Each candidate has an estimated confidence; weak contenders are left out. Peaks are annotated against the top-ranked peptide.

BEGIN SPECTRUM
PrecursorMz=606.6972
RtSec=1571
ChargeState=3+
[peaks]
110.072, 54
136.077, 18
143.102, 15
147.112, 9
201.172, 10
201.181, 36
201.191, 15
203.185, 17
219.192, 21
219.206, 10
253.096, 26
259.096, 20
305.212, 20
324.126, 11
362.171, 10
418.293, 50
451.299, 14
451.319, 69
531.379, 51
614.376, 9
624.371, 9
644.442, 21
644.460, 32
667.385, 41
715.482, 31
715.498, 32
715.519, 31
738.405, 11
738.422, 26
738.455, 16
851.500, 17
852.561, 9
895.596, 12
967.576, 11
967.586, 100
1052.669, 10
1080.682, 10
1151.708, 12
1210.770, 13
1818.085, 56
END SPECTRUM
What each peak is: y1 +K[iTRAQ8plex] = 451.319 | y3 +SE = 667.385 | y4 +A = 738.422 | y5 +I = 851.500 | b1 +[iTRAQ8plex]-L = 418.293 | b2 +L = 531.379 | b3 +L = 644.460 | b4 +A = 715.498 | b5 +H = 852.561 | b6 +D = 967.586 | b7 +I = 1080.682 | b8 +A = 1151.708 | a7 = 1052.669 | parent = 1818.085 | int. AHD = 324.126 | imm(H) = 110.072 | intact tag = 305.212
Best match: [iTRAQ8plex]-LLLAHDIASEK[iTRAQ8plex]
Conf.: firm, 99%
Modified residues: an iTRAQ 8-plex tag on the N-terminus and an iTRAQ 8-plex tag on K11
Molecular formula: C68[13C]14H140N20[15N]2O23
Monoisotopic mass: 1817.0872 Da
Mass error: -9.6 ppm
Explained intensity: 61%
Observed mass: 1817.070 Da

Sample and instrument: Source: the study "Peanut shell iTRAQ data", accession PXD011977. Origin (species): Arachis hypogaea. The protease here was trypsin. Tandem mass spectra were obtained on TripleTOF 5600.